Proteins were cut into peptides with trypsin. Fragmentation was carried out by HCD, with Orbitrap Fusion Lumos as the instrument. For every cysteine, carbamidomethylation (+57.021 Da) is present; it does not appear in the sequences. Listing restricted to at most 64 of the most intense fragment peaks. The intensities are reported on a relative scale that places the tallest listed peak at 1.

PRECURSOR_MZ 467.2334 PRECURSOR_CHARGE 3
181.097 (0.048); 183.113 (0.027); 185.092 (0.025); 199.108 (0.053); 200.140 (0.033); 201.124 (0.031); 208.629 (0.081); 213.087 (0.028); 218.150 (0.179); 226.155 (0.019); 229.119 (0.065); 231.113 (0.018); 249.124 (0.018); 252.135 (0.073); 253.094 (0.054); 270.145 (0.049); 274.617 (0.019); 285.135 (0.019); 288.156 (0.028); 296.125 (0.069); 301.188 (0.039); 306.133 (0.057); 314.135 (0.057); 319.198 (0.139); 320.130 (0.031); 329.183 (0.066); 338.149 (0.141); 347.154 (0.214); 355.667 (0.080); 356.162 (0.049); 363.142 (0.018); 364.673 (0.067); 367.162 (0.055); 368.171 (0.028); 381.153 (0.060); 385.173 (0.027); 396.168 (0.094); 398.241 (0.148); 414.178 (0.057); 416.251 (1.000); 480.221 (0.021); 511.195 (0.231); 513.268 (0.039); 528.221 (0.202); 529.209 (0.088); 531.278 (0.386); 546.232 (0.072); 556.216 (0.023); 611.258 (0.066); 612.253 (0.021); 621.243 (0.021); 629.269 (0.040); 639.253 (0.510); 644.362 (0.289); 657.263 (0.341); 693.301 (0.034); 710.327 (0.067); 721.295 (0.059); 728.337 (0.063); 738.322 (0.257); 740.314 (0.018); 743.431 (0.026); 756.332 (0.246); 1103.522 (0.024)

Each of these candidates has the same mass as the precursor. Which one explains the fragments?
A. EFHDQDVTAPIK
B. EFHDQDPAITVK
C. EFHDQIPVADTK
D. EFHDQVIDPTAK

Final answer: D, EFHDQVIDPTAK.

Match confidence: confident, 99%
What each peak is: 181.097 is PT-H2O internal | 185.092 is DP-CO internal | 199.108 is PT internal | 200.140 is y2-H2O+ | 201.124 is y2-NH3+ | 208.629 is y4++ | 213.087 is DP internal | 218.150 is y2+ | 229.119 is ID internal | 249.124 is a2+ | 252.135 is PTA-H2O internal | 253.094 is HD internal | 270.145 is PTA internal | 285.135 is FH internal | 296.125 is DPT-H2O internal | 301.188 is y3-H2O+ | 314.135 is DPT internal | 319.198 is y3+ | 320.130 is b5-H2O++ | 381.153 is HDQ internal | 385.173 is DPTA internal | 396.168 is b3-H2O+ | 398.241 is y4-H2O+ | 414.178 is b3+ | 416.251 is y4+ | 480.221 is HDQV internal | 511.195 is b4-H2O+ | 513.268 is y5-H2O+ | 528.221 is FHDQ internal | 529.209 is b4+ | 531.278 is y5+ | 629.269 is a5+ | 639.253 is b5-H2O+ | 644.362 is y6+ | 657.263 is b5+ | 728.337 is a6+ | 738.322 is b6-H2O+ | 743.431 is y7+ | 756.332 is b6+